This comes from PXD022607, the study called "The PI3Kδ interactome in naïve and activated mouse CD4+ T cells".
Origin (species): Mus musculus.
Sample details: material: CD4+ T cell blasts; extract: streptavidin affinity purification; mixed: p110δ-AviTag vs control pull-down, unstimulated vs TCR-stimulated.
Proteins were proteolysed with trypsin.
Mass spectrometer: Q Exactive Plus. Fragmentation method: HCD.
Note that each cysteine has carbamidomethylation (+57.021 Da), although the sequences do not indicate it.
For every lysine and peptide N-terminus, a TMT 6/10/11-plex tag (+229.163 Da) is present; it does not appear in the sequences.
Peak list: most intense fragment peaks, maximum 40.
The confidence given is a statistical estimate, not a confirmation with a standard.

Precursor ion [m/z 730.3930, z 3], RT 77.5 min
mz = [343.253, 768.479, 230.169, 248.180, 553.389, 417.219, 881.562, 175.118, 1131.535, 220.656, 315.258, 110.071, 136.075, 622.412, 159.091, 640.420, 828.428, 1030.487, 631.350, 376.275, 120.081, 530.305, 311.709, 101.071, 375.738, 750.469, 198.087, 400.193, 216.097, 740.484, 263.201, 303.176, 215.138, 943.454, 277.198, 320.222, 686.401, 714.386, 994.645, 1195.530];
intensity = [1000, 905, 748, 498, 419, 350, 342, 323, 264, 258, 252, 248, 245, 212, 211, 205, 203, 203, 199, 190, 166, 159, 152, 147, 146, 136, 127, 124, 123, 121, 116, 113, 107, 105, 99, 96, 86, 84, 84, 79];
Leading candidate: IPLSQLLTSDNM[Oxidation]TINQR [very high]
Monoisotopic mass: 2188.1725 Da
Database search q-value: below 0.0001
Organism: Mus musculus
Precursor neutral mass: 2188.157 Da
Order not fixed by the main ion series: P2-L3, T8-M12
Peak identities: 343.253 = b1 | 768.479 = b5 | 230.169 = tag ion | 553.389 = b3 | 417.219 = y3 | 881.562 = b6 | 175.118 = y1 | 1131.535 = y10-CH4SO | 315.258 = a1 | 622.412 = b4-H2O | 640.420 = b4 | 828.428 = y7-CH4SO | 1030.487 = y9-CH4SO | 631.350 = y5 | 530.305 = y4 | 101.071 = Q immonium | 750.469 = b5-H2O | 198.087 = internal SQ-H2O | 400.193 = y3-NH3 | 216.097 = internal SQ | 740.484 = a5 | 303.176 = y2 | 215.138 = internal LT | 943.454 = y8-CH4SO | 714.386 = y6-CH4SO | 994.645 = b7 | 1195.530 = y10